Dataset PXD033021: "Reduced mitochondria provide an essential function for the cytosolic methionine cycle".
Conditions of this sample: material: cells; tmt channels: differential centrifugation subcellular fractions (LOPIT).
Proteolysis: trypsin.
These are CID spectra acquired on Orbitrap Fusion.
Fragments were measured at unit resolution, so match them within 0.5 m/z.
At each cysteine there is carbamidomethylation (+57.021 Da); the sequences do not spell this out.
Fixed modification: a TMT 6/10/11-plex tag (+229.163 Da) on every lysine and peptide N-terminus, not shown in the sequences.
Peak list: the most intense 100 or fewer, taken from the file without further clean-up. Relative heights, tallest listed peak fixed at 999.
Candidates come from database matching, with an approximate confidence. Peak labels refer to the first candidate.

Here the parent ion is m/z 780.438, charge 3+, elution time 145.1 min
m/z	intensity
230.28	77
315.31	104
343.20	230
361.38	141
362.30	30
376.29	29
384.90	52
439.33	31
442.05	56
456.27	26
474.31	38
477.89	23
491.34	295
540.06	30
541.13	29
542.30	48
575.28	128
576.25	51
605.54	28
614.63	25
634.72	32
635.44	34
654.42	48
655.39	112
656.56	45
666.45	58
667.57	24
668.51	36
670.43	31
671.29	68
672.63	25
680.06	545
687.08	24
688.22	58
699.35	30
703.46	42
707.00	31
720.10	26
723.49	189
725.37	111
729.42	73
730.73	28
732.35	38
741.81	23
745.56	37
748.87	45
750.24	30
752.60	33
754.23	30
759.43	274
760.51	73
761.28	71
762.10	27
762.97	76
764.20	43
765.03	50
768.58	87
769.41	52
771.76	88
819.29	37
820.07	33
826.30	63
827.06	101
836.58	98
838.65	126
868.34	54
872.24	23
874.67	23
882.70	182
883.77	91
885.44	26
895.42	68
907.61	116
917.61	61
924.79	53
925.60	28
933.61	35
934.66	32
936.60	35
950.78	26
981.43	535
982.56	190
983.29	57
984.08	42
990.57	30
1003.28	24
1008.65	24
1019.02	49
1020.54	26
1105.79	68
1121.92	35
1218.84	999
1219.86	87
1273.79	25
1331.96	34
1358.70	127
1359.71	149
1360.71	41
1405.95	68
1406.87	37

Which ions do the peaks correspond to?
361.38 = y3+; 575.28 = y5+; 819.29 = y7+; 1358.70 = y12+; 680.06 = y12++; 729.42 = y13++; 542.30 = b3+; 655.39 = b4+; 768.58 = b5+; 882.70 = b6+; 491.34 = b7++; 456.27 = y4-H2O+; 670.43 = y6-H2O+; 315.31 = a1+; 343.20 = b1+ or y3-H2O+; 981.43 = b7+ or b16-H2O++; 362.30 = y3+ isotope; 576.25 = y5+ isotope; 656.56 = b4+ isotope; 769.41 = b5+ isotope; 883.77 = b6+ isotope

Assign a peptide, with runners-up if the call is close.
{"LQAILNVPADQQMLTLGER": 0.99}

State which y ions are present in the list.
y3, y5, y7, y12 and y13.

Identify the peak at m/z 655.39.
Ion: b4+. m/z: 655.39. Corresponds to the first 4 residues (LQAI), charge 1+.

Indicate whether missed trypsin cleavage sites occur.
Zero missed sites.